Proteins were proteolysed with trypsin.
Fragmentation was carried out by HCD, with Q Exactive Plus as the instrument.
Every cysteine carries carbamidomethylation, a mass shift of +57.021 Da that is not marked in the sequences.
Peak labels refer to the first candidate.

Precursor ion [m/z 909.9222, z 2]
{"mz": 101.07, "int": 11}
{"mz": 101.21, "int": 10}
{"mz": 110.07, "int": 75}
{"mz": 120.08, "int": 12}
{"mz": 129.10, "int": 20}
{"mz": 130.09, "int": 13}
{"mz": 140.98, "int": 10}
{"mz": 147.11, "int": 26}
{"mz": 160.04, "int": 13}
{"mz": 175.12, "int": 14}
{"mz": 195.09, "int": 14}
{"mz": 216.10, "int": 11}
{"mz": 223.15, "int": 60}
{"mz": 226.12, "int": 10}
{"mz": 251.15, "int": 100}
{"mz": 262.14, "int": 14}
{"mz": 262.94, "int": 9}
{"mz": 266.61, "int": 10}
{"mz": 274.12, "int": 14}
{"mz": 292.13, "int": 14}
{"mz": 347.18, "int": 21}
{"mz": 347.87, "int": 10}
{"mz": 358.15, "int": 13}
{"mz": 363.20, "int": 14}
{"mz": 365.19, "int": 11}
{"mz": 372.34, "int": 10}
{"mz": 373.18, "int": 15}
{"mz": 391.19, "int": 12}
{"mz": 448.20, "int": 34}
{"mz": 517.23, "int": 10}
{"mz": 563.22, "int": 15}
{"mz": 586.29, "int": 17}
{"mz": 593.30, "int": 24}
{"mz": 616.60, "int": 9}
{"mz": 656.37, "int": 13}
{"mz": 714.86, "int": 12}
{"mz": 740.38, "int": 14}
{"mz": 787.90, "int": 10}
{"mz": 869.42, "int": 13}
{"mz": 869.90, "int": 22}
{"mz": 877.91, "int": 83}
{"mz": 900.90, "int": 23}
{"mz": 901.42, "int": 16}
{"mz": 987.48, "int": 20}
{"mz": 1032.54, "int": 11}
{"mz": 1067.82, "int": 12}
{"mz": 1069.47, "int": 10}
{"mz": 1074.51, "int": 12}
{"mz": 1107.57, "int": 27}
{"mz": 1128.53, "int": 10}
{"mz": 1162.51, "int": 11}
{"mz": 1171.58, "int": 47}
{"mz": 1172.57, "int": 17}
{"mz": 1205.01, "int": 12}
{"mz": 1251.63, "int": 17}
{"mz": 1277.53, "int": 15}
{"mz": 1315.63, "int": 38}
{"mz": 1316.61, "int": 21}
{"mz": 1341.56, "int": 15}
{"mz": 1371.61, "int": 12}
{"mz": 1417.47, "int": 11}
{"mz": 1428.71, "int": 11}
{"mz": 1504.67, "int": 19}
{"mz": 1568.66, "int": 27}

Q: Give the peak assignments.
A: 101.07 is imm. Q | 110.07 is imm. H | 120.08 is imm. F | 129.10 is y1-H2O+ | 130.09 is y1-NH3+ | 147.11 is y1+ | 223.15 is a2+ | 251.15 is b2+ | 262.14 is y2+ | 347.18 is b3-H2O+ | 365.19 is b3+ | 448.20 is y4+ | 563.22 is y5+ | 593.30 is b5+ | 740.38 is b6+ | 877.91 is p-CH4SO++ | 900.90 is p-H2O++ | 1128.53 is b9+ | 1341.56 is y11+ | 1371.61 is b11+ | 1568.66 is y13+

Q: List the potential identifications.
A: HLNLDFQM(ox)IQDGEDK
P(correct): 0.99

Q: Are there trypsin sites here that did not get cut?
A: None.